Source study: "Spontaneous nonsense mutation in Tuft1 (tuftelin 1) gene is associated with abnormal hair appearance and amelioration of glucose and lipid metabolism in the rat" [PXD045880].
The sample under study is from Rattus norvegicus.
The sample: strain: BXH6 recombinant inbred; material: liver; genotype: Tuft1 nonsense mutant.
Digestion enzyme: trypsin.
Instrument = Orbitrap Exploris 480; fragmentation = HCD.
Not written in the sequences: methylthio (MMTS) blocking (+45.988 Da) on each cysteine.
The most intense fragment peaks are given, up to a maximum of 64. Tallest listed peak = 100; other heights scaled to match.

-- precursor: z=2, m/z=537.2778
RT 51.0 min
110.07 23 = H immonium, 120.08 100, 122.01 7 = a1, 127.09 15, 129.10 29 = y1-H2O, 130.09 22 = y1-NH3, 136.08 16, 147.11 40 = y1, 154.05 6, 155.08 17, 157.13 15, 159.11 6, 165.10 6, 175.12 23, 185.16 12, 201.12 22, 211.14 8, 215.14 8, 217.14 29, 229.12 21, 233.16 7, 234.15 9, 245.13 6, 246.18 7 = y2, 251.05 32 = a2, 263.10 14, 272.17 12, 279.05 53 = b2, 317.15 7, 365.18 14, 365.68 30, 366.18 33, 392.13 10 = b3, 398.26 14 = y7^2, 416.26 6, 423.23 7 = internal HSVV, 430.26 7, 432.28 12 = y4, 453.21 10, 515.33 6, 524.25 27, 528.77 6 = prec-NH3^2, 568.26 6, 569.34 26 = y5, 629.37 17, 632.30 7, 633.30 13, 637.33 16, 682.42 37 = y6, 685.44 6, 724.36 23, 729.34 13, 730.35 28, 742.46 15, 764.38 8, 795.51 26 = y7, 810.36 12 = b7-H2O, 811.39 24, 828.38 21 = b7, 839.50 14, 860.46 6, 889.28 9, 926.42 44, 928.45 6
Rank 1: CEILHSVVK
Conf.: almost certain
Elemental formula: C46H80N12O13S2
Calculated mass: 1072.5409 Da
Cleavages seen: 6 of 8
Protein match: Peroxisomal ATPase PEX1 (Pex1, D3ZZB2)
Position in protein: 746-754
Residues the ladder does not order: C1-E2, S6-V7